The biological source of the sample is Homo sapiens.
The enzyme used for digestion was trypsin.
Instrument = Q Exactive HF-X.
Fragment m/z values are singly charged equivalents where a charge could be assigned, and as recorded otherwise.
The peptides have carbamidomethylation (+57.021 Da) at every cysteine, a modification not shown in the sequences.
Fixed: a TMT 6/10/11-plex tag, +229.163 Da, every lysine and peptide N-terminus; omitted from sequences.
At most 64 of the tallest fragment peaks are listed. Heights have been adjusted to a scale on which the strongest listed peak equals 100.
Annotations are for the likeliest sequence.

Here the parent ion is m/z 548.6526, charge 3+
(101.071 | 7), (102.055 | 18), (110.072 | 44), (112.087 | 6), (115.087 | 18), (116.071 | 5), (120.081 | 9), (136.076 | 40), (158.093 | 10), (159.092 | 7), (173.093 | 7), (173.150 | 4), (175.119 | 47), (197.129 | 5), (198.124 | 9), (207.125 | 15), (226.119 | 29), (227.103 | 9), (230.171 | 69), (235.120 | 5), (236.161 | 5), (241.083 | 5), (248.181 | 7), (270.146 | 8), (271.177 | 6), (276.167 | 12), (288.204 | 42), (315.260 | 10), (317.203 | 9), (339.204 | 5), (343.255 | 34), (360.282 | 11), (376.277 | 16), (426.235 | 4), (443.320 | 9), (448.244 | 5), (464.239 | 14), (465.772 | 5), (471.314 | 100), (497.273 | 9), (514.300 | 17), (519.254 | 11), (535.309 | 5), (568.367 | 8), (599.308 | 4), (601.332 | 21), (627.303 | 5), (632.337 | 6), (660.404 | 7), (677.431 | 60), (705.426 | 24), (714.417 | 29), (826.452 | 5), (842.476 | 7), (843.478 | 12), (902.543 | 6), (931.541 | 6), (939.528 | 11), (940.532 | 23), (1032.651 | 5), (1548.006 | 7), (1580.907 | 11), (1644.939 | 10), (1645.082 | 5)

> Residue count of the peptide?
The peptide is 12 residues long.

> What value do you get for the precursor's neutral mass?
1642.936 Da, which is the difference m/z − 1.00728 multiplied by 3.

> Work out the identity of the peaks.
mz,ion
175.12,y1 +R
288.20,y2 +I
514.30,y4 +PE
601.33,y5 +S
714.42,y6 +L
842.48,y7 +Q
939.53,y8 +P
343.26,b1 +L
471.31,b2 +Q
568.37,b3 +P
705.43,b4 +H
465.77,b6++ +PQ
158.09,y1-NH3
271.18,y2-NH3
497.27,y4-NH3
315.26,a1
443.32,a2
677.43,a4
198.12,internal QP-CO
207.13,internal PH-CO
226.12,internal QP
227.10,internal PE
235.12,internal PH
339.20,internal PQL
426.24,internal PQLS
101.07,immonium Q
102.06,immonium E
110.07,immonium H
112.09,immonium R-NH3
230.17,tag ion

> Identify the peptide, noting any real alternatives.
LQPHPQLSPEIR (high, 99%)

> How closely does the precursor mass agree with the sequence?
The computed m/z is 548.6525; the error is therefore +0.1 ppm.

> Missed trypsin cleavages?
None.

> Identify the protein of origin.
Bystin (BYSL, Q13895), residues 407 to 418.